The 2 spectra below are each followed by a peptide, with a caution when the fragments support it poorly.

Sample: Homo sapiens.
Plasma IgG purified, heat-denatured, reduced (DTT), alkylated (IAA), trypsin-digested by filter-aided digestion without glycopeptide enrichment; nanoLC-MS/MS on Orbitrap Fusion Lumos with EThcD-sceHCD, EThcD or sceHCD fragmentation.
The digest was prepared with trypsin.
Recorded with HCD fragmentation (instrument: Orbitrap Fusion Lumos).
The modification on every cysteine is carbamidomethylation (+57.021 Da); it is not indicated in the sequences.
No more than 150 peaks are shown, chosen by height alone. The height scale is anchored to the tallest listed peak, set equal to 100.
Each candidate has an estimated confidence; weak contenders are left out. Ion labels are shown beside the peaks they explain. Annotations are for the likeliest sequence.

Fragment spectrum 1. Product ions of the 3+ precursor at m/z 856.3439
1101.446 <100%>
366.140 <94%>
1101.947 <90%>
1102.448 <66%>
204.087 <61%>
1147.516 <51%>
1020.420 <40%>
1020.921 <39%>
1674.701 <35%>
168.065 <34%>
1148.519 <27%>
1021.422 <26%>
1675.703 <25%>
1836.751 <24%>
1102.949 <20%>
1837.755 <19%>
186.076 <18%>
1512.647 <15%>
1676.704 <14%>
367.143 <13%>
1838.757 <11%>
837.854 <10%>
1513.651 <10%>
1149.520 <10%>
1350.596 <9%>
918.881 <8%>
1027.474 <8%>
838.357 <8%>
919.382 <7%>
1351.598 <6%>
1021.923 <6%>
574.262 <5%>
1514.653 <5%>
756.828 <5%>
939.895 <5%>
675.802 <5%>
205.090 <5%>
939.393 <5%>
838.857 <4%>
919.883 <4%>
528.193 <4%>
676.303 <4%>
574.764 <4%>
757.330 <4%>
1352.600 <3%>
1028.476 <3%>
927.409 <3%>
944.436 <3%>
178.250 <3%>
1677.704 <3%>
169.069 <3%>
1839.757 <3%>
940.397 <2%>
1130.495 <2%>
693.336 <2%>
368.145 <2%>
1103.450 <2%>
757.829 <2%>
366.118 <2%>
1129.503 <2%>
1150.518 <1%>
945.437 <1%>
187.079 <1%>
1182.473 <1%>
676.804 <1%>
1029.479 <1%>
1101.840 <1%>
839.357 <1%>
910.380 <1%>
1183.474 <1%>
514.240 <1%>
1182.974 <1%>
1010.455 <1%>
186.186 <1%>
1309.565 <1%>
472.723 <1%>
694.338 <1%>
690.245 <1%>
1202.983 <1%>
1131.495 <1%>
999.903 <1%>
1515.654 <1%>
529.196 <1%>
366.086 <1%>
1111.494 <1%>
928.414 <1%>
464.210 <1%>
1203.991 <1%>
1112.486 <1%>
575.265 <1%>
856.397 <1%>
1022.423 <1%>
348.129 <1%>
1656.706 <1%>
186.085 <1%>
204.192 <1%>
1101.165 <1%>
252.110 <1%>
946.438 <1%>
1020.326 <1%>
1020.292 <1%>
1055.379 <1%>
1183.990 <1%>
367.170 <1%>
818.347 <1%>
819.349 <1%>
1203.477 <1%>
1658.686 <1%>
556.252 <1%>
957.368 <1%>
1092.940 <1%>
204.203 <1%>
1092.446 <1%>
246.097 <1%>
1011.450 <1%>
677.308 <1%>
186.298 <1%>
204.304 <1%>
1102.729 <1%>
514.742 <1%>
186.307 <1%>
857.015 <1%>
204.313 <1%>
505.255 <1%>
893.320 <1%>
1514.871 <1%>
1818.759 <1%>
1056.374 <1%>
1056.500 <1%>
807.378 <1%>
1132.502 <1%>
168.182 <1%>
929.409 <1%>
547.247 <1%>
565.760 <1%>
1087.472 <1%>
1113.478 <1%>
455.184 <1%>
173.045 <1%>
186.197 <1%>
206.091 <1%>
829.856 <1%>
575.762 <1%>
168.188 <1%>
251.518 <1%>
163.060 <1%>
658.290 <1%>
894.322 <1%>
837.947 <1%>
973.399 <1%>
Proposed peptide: unknown

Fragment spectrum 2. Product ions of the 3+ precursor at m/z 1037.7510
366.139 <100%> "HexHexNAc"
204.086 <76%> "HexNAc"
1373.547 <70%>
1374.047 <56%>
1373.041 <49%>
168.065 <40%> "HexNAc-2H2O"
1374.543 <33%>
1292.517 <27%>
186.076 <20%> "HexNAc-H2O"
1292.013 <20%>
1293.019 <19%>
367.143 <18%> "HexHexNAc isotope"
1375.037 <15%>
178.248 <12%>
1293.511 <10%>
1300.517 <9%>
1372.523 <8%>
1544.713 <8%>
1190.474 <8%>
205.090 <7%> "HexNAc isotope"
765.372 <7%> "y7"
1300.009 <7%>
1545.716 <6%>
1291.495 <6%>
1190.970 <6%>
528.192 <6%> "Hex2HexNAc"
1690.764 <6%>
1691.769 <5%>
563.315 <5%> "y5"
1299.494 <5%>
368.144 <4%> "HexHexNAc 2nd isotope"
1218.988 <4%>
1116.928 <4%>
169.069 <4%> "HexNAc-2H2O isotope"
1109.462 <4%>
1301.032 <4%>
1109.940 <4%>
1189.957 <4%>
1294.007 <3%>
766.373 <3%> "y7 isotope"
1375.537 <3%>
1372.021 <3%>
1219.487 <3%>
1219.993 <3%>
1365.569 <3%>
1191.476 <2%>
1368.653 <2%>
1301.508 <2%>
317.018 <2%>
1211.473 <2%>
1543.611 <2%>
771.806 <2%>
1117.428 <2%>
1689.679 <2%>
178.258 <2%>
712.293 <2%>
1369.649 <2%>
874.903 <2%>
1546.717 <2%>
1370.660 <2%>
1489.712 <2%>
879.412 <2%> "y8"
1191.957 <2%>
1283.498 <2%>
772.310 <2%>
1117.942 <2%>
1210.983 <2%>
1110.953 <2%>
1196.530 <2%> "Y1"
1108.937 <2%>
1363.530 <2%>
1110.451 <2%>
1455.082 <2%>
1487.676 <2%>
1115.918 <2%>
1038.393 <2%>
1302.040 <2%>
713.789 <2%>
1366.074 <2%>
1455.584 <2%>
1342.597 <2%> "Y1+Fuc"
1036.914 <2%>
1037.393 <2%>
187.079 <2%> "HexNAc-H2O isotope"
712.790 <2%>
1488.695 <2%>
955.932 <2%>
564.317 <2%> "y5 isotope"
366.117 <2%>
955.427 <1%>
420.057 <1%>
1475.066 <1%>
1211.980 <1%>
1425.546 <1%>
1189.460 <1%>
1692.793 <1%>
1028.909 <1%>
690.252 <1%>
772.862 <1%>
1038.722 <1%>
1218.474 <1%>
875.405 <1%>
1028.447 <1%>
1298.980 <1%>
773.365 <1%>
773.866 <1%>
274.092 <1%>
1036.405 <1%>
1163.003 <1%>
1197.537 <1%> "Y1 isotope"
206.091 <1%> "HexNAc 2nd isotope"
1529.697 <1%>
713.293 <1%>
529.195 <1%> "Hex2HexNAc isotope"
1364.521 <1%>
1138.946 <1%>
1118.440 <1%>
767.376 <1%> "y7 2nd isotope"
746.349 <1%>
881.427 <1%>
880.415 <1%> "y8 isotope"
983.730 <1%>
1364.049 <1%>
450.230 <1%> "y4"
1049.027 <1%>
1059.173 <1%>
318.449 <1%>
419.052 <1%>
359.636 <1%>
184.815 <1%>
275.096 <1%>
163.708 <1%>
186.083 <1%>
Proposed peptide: NNSDISSTR, glycosylated (about 2118 Da of glycan, composition uncertain) (90%)